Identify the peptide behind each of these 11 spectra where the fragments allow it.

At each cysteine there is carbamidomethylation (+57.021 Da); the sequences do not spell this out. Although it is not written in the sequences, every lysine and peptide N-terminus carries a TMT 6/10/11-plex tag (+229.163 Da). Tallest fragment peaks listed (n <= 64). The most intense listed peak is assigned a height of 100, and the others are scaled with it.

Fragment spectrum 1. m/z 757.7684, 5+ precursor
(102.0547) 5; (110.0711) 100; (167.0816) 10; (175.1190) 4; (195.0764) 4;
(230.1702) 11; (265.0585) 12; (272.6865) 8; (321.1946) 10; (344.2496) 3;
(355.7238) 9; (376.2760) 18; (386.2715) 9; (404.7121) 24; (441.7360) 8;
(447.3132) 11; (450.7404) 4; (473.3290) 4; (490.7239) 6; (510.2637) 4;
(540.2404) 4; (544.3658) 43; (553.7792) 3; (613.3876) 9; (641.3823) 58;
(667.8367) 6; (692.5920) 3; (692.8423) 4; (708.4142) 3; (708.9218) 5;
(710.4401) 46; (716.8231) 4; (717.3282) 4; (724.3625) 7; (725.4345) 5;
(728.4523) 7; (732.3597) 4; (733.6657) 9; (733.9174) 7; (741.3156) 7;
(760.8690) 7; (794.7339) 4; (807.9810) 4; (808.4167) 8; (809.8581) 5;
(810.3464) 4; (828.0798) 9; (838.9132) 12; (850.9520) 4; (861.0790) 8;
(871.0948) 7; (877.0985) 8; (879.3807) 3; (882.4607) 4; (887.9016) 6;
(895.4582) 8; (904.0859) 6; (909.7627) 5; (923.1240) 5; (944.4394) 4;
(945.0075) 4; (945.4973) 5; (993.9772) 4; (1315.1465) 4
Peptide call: RPS(+79.97)TNDHSLDEGVGLVHSNTATEHIPS(+79.97)PAK
Confidence: likely
Alternative assignments: RPST(+79.97)NDHSLDEGVGLVHSNTATEHIPS(+79.97)PAK (long shot)
Same sequence; the site is what is uncertain.
Organism: Rattus norvegicus
Peaks accounted for for the leading candidate: Imm-E = 102.0547, Imm-H = 110.0711, cleaved tag = 230.1702, int(PS(+79.97)) = 265.0585, y3^2+ = 272.6865, y5-98^2+ = 355.7238, y1 = 376.2760, b1 = 386.2715, y5^2+ = 404.7121, b6-98^2+ = 441.7360, y2 = 447.3132, b6^2+ = 490.7239, b7-98^2+ = 510.2637, b12^3+ = 540.2404, y3 = 544.3658, b8-98^2+ = 553.7792, y4-98 = 613.3876, b10-98^2+ = 667.8367, y5-98 = 710.4401, b10^2+ = 716.8231, b10^2+ isotope = 717.3282, b11-98^2+ = 732.3597, b12-98^2+ = 760.8690, y5 = 808.4167, b12^2+ = 809.8581, b14-98^2+ = 838.9132, y14-98^2+ = 850.9520, b14-17^2+ = 879.3807, b6-98 = 882.4607, b14^2+ = 887.9016, b15-98^2+ = 895.4582, b23^3+ = 909.7627, b15^2+ = 944.4394, b16^2+ = 993.9772, b23-98^2+ = 1315.1465

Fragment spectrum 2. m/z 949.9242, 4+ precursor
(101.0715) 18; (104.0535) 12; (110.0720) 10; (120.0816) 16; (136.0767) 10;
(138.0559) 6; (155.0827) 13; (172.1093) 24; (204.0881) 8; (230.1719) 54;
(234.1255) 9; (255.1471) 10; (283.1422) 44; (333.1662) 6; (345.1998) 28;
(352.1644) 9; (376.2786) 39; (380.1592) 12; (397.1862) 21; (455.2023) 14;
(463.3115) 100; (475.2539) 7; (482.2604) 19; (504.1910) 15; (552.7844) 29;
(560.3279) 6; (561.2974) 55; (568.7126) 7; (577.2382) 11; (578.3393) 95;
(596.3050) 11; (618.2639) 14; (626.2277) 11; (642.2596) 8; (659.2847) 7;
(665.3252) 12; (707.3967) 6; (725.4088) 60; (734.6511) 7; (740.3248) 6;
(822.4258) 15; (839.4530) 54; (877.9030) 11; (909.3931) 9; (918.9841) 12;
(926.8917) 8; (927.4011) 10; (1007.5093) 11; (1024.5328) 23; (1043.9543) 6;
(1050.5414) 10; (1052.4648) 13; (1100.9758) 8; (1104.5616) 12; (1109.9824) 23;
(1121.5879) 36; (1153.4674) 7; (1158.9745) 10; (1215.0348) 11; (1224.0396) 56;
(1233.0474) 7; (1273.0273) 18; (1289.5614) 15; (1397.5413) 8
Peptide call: DHNS(+79.97)EDEDEDKYADDIDMPGQNFDSK
Confidence: very likely
Theoretical neutral mass: 3795.6340 Da; Intensity explained: 88%; Organism: Rattus norvegicus
Peaks accounted for: Imm-Q = 101.0715, Imm-M = 104.0535, Imm-H = 110.0720, Imm-F = 120.0816, Imm-Y = 136.0767, int(PG) = 155.0827, cleaved tag = 230.1719, int(PGQ) = 283.1422, b4-98^2+ = 333.1662, b1 = 345.1998, y1 = 376.2786, int(PGQN) = 397.1862, b6-98^2+ = 455.2023, y2 = 463.3115, y6-18^2+ = 475.2539, b2 = 482.2604, b6^2+ = 504.1910, y8-17^2+ = 552.7844, y3-18 = 560.3279, y8^2+ = 561.2974, b7^2+ = 568.7126, b8-98^2+ = 577.2382, y3 = 578.3393, b3 = 596.3050, b11^3+ = 618.2639, b8^2+ = 626.2277, int(PGQNFD) = 659.2847, b4-98 = 665.3252, y4-18 = 707.3967, y4 = 725.4088, y5-17 = 822.4258, y5 = 839.4530, b11-98^2+ = 877.9030, b6-98 = 909.3931, b11^2+ = 926.8917, b11^2+ isotope = 927.4011, y7-17 = 1007.5093, y7 = 1024.5328, b14-98^2+ = 1052.4648, y8-17 = 1104.5616, b15-98^2+ = 1109.9824, y8 = 1121.5879, b8-98 = 1153.4674, b15^2+ = 1158.9745, b17-98^2+ = 1224.0396, b17^2+ = 1273.0273, b18-98^2+ = 1289.5614, b10-98 = 1397.5413

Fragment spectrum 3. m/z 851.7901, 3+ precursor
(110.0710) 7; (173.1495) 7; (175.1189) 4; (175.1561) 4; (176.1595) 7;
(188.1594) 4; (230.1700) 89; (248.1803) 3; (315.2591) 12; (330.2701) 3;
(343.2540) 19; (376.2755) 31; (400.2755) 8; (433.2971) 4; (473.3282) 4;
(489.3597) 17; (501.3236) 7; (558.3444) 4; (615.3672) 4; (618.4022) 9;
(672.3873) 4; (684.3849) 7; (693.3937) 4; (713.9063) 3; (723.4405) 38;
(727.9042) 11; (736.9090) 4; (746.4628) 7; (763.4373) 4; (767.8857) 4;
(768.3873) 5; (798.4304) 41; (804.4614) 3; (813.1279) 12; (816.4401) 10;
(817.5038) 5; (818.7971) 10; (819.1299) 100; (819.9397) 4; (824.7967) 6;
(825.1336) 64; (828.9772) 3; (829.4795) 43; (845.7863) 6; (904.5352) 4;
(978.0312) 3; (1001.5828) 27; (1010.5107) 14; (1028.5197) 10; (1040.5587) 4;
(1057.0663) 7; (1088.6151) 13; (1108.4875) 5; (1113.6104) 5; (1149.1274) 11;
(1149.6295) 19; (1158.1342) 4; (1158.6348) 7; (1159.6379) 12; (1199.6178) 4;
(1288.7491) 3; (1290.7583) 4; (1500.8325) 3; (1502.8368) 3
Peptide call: LGTGGGGS(+79.97)PDKSPSAQELK
Confidence: near certain
Theoretical neutral mass: 2552.3456 Da; Intensity explained: 69%; Organism: Rattus norvegicus
Peaks accounted for: cleaved tag = 230.1700, a1 = 315.2591, b1 = 343.2540, y1 = 376.2755, b2 = 400.2755, a3 = 473.3282, y2 = 489.3597, b3 = 501.3236, b4 = 558.3444, b5 = 615.3672, y3 = 618.4022, b6 = 672.3873, b11-98^2+ = 684.3849, y9^2+ = 723.4405, b12-98^2+ = 727.9042, y4 = 746.4628, b12-18^2+ = 767.8857, b12-18^2+ isotope = 768.3873, b8-98 = 798.4304, y5 = 817.5038, parent-98^3+ = 819.1299, b14-98^2+ = 819.9397, y11^2+ = 829.4795, parent-18^3+ = 845.7863, y6 = 904.5352, y16-98^2+ = 978.0312, y7 = 1001.5828, b10-98 = 1010.5107, b18-98^2+ = 1040.5587, y18-98^2+ = 1057.0663, y8 = 1088.6151, b10 = 1108.4875

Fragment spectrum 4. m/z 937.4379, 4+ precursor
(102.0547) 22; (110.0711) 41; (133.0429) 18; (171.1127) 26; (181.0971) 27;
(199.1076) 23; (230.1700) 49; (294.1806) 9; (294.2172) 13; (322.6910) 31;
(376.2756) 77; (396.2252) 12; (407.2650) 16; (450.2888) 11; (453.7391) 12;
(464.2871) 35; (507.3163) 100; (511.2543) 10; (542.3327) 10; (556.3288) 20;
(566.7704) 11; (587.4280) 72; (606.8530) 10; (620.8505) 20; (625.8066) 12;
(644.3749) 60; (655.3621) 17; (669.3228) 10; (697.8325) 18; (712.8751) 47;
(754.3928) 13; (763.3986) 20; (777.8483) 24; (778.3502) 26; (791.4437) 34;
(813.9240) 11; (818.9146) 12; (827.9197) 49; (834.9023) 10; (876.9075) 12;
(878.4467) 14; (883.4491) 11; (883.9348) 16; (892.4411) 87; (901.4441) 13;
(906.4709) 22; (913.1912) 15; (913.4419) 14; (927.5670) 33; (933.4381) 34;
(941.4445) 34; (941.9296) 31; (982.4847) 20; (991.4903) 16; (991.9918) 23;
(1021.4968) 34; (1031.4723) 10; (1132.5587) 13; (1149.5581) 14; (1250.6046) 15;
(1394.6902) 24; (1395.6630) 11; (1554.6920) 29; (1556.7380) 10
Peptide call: KPENPSES(+79.97)DTEEPTICGSTQDDFHMK
Confidence: near certain
Theoretical neutral mass: 3745.7097 Da; Intensity explained: 80%; Organism: Rattus norvegicus
Peaks accounted for: Imm-E = 102.0547, Imm-H = 110.0711, Imm-C(cam) = 133.0429, int(PT-28) = 171.1127, int(PT-18) = 181.0971, int(PT) = 199.1076, cleaved tag = 230.1700, b1^2+ = 294.2172, y3^2+ = 322.6910, y1 = 376.2756, y4^2+ = 396.2252, b3^2+ = 407.2650, y5^2+ = 453.7391, b4^2+ = 464.2871, y2 = 507.3163, y6^2+ = 511.2543, b6^2+ = 556.3288, y7-17^2+ = 566.7704, b1 = 587.4280, b7^2+ = 620.8505, y8^2+ = 625.8066, y3 = 644.3749, b8-98^2+ = 655.3621, y9^2+ = 669.3228, y10^2+ = 697.8325, b9-98^2+ = 712.8751, b10-98^2+ = 763.3986, y11^2+ = 777.8483, y11^2+ isotope = 778.3502, y4 = 791.4437, b11-98^2+ = 827.9197, b11^2+ = 876.9075, b12-98^2+ = 892.4411, y5 = 906.4709, b4 = 927.5670, y14^2+ = 933.4381, b14-98^2+ = 991.4903, b14-98^2+ isotope = 991.9918, y6 = 1021.4968, b14-18^2+ = 1031.4723, y7 = 1149.5581, y8 = 1250.6046, y11 = 1554.6920

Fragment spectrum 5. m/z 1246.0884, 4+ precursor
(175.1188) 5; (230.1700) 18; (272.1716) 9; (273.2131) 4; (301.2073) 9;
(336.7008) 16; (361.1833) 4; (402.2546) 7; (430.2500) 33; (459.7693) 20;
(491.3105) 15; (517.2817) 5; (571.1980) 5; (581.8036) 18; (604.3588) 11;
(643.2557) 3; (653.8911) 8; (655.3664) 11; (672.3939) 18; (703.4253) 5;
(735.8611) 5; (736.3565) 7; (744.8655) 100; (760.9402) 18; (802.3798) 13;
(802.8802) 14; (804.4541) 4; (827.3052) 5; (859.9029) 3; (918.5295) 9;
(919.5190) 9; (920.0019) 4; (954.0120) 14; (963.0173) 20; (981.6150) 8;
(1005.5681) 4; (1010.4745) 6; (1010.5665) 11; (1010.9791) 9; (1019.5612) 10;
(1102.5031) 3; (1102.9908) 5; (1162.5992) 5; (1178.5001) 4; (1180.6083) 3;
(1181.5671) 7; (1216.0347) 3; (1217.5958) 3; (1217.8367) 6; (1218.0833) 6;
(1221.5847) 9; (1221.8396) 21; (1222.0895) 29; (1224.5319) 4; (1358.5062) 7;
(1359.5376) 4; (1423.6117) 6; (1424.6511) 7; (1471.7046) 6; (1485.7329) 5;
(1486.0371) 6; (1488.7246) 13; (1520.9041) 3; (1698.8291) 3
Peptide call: AEPPKPEVVDSTESIPVSDEDS(+79.97)DAMVDDPNDEDFVPFRPR
Confidence: likely
Alternative assignments: AEPPKPEVVDSTESIPVS(+79.97)DEDSDAMVDDPNDEDFVPFRPR (long shot)
Same sequence; the site is what is uncertain.
Organism: Rattus norvegicus
Peaks accounted for for the leading candidate: y1 = 175.1188, cleaved tag = 230.1700, y2 = 272.1716, a1 = 273.2131, b1 = 301.2073, y5^2+ = 336.7008, a2 = 402.2546, b2 = 430.2500, y7^2+ = 459.7693, b5^2+ = 491.3105, y8^2+ = 517.2817, int(PNDED) = 571.1980, y9^2+ = 581.8036, b7^2+ = 604.3588, int(PVSDED) = 643.2557, b8^2+ = 653.8911, y5-17 = 655.3664, y5 = 672.3939, b9^2+ = 703.4253, y12-18^2+ = 735.8611, y12-17^2+ = 736.3565, y12^2+ = 744.8655, b10^2+ = 760.9402, y13^2+ = 802.3798, y13^2+ isotope = 802.8802, b11^2+ = 804.4541, y7 = 918.5295, b14-18^2+ = 954.0120, b14^2+ = 963.0173, b5 = 981.6150, y17^2+ = 1010.4745, y17^2+ isotope = 1010.9791, b15^2+ = 1019.5612, y9 = 1162.5992, parent-98^4+ = 1221.5847, parent-98^4+ isotope = 1221.8396, parent-98^4+ 2nd isotope = 1222.0895, y21-98^2+ = 1224.5319, y25-98^2+ = 1423.6117, y12-17 = 1471.7046, y12 = 1488.7246

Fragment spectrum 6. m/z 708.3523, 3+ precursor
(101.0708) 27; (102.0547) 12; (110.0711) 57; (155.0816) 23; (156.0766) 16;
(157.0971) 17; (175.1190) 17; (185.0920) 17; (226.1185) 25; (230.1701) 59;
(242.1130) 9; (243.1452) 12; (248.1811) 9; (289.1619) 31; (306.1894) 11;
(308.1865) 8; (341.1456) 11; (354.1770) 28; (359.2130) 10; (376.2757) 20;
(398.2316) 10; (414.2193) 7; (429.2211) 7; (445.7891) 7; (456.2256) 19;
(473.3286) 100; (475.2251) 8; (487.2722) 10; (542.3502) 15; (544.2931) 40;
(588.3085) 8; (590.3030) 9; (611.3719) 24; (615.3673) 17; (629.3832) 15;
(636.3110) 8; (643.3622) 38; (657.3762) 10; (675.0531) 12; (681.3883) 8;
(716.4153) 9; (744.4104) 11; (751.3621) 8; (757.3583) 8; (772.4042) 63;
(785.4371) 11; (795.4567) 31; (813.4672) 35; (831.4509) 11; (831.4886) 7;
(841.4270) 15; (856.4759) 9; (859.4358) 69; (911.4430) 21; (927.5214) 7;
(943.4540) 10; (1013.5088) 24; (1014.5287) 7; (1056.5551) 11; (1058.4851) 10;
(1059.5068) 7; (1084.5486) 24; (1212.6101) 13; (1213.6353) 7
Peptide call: EQGVESPGAQPSSS(+79.97)PK
Confidence: very likely
Theoretical neutral mass: 2122.0349 Da; Intensity explained: 65%; Organism: Rattus norvegicus
Peaks accounted for: Imm-Q = 101.0708, Imm-E = 102.0547, int(PG) = 155.0816, int(GV) = 157.0971, int(SP) = 185.0920, int(QP) = 226.1185, cleaved tag = 230.1701, int(SPG) = 242.1130, int(PGAQ) = 354.1770, b1 = 359.2130, y1 = 376.2757, y6^2+ = 456.2256, y2 = 473.3286, b2 = 487.2722, y3-98 = 542.3502, b3 = 544.2931, a4 = 615.3673, y4-98 = 629.3832, b4 = 643.3622, y5-98 = 716.4153, a5 = 744.4104, b5 = 772.4042, y6-98 = 813.4672, b6-18 = 841.4270, b6 = 859.4358, y6 = 911.4430, b8 = 1013.5088, a9 = 1056.5551, b9 = 1084.5486, b10 = 1212.6101

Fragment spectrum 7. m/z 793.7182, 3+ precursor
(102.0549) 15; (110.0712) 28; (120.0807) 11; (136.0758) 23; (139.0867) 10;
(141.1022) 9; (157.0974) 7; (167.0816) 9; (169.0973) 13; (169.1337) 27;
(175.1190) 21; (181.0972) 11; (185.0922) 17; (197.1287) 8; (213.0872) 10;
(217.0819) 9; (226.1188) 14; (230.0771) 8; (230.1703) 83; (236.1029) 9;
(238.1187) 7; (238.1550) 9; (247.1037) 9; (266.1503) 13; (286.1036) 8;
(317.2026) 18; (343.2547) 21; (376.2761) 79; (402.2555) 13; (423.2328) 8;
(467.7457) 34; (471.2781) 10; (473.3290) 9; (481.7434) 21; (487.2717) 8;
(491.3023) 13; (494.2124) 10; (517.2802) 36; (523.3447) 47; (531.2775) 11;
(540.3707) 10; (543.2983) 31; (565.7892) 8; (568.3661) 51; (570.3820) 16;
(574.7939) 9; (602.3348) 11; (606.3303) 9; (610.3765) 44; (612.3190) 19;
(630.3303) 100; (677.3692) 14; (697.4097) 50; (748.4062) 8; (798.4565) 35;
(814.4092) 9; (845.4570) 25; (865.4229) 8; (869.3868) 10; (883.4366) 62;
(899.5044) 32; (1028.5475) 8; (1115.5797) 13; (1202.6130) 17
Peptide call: SPESPSS(+79.97)PVSSETTSSFK
Confidence: very likely
Theoretical neutral mass: 2378.1296 Da; Intensity explained: 58%; Organism: Rattus norvegicus
Peaks accounted for: Imm-E = 102.0549, Imm-F = 120.0807, int(SP-28) = 157.0974, int(SP-18) = 167.0816, int(PV-28) = 169.1337, int(SP) = 185.0922, int(PV) = 197.1287, int(ES) = 217.0819, cleaved tag = 230.1703, b1 = 317.2026, y1 = 376.2761, y2 = 523.3447, b3 = 543.2983, a4 = 602.3348, y3 = 610.3765, b4-18 = 612.3190, b4 = 630.3303, y4 = 697.4097, y5 = 798.4565, b6 = 814.4092, b7-98 = 883.4366, y6 = 899.5044, y7 = 1028.5475, y8 = 1115.5797, y9 = 1202.6130

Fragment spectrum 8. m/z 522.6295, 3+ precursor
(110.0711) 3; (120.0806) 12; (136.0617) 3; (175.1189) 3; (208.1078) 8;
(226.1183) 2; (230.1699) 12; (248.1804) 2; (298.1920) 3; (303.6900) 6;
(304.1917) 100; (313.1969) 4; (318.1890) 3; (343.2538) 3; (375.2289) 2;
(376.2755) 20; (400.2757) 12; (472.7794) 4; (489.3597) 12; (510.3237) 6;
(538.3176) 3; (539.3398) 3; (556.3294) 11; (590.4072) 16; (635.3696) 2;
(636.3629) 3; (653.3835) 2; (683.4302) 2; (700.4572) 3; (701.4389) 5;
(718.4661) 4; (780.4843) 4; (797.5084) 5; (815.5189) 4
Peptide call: LGSS(+79.97)PPQTLK
Confidence: very likely
Alternative assignments: LGS(+79.97)SPPQTLK (long shot)
Same sequence; the site is what is uncertain.
Theoretical neutral mass: 1564.8632 Da; Intensity explained: 38%; Organism: Rattus norvegicus
Peaks accounted for for the leading candidate: cleaved tag = 230.1699, b1 = 343.2538, y1 = 376.2755, b2 = 400.2757, y2 = 489.3597, b4-98 = 556.3294, y3 = 590.4072, b5-98 = 653.3835, y4-18 = 700.4572, y4-17 = 701.4389, y4 = 718.4661, y5-18 = 797.5084, y5 = 815.5189

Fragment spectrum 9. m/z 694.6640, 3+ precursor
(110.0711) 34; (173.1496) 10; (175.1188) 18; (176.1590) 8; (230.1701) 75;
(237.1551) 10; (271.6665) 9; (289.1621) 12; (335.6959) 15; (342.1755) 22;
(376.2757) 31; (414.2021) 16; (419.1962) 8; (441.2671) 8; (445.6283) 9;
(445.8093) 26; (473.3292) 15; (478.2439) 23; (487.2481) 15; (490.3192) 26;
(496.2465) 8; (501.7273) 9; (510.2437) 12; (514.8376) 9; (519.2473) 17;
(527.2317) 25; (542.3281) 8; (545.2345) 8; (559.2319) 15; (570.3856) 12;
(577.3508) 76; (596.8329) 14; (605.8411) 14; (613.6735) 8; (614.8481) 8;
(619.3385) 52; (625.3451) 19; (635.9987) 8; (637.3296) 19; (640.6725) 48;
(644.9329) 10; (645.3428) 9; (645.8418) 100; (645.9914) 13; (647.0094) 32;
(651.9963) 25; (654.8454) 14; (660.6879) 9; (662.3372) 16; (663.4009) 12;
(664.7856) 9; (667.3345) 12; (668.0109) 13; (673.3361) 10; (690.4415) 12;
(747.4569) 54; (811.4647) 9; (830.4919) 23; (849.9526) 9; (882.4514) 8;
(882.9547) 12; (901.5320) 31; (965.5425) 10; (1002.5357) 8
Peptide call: SRS(+79.97)QSM(+15.99)DAM(+15.99)GLSNK
Confidence: likely
Alternative assignments: S(+79.97)RSQSM(+15.99)DAM(+15.99)GLSNK (long shot)
Same sequence; the site is what is uncertain.
Organism: Rattus norvegicus
Peaks accounted for for the leading candidate: cleaved tag = 230.1701, b2^2+ = 237.1551, b3-98^2+ = 271.6665, b4-98^2+ = 335.6959, y1 = 376.2757, b5-18^2+ = 419.1962, y2 = 490.3192, b7-98^2+ = 510.2437, b3-98 = 542.3281, b7^2+ = 559.2319, y3 = 577.3508, parent-64^3+ = 673.3361, y4 = 690.4415, y5 = 747.4569, y6-64 = 830.4919, y7-64 = 901.5320

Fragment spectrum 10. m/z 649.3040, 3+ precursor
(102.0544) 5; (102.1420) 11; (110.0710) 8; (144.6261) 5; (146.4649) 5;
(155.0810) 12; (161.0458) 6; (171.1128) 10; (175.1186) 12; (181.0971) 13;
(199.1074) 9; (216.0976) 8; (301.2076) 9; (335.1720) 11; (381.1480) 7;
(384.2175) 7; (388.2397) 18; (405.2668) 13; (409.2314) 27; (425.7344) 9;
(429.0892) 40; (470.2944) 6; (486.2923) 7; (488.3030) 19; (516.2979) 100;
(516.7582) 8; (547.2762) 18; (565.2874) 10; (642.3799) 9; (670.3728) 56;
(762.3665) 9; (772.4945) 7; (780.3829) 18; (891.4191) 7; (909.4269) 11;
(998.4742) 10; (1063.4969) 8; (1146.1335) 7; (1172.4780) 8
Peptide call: ASQPGPTAESQSS(+79.97)PHR
Confidence: very likely
Alternative assignments: ASQPGPTAESQS(+79.97)SPHR (long shot)
Same sequence; the site is what is uncertain.
Theoretical neutral mass: 1944.8894 Da; Intensity explained: 61%; Organism: Rattus norvegicus
Peaks accounted for for the leading candidate: Imm-E = 102.0544, Imm-H = 110.0710, int(PG) = 155.0810, int(PT-28) = 171.1128, y1 = 175.1186, int(PT-18) = 181.0971, int(PT) = 199.1074, int(SQ) = 216.0976, b1 = 301.2076, b2 = 388.2397, y3 = 409.2314, a3 = 488.3030, b3 = 516.2979, y5-98 = 565.2874, a5 = 642.3799, b5 = 670.3728, y7-98 = 780.3829

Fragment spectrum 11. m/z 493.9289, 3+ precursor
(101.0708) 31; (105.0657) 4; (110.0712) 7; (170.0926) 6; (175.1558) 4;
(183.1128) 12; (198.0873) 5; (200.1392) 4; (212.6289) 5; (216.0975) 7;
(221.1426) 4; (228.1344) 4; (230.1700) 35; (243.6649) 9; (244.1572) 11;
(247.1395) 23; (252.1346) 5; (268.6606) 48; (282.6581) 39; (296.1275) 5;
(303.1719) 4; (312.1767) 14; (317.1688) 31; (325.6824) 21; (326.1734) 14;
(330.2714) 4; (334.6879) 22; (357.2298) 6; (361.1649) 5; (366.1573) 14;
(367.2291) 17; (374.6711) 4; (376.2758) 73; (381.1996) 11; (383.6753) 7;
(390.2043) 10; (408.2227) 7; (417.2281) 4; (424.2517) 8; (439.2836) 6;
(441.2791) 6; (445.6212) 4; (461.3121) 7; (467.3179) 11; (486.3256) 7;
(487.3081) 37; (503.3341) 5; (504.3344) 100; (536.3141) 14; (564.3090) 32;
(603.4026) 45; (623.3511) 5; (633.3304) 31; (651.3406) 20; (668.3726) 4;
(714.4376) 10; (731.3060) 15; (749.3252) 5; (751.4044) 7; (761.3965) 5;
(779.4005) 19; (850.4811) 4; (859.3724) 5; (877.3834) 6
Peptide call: HGS(+79.97)ASQVQK
Confidence: near certain
Theoretical neutral mass: 1478.7648 Da; Intensity explained: 64%; Organism: Rattus norvegicus
Peaks accounted for: Imm-Q = 101.0708, Imm-H = 110.0712, int(SQ-18) = 198.0873, int(QV-28) = 200.1392, b2^2+ = 212.6289, int(SQ) = 216.0975, int(QV) = 228.1344, cleaved tag = 230.1700, y2-17^2+ = 244.1572, b3-98^2+ = 247.1395, b4-98^2+ = 282.6581, b3^2+ = 296.1275, b5-98^2+ = 326.1734, b5-18^2+ = 366.1573, b1 = 367.2291, y1 = 376.2758, b6-98^2+ = 390.2043, b2 = 424.2517, y2-18 = 486.3256, y2-17 = 487.3081, y2 = 504.3344, b4-98 = 564.3090, y3 = 603.4026, b5-98 = 651.3406, y4-17 = 714.4376, b5-18 = 731.3060, b5 = 749.3252, b6-98 = 779.4005, b6-18 = 859.3724, b6 = 877.3834

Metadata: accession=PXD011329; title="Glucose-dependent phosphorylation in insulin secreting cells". Sampled organism(s): Rattus norvegicus. The study asks how glucose stimulation changes protein phosphorylation and kinase activity over time in insulin-secreting rat beta-cells. INS-1E cells were exposed to high glucose (16.7 mM) or kept at low glucose (2.5 mM) for 5, 30 and 60 min. Samples were TMT10plex-multiplexed, so each run holds several conditions, and both phospho-enriched and non-enriched fractions were analysed. Proteins were cut into peptides with trypsin. Analysis was carried out on LTQ Orbitrap Elite.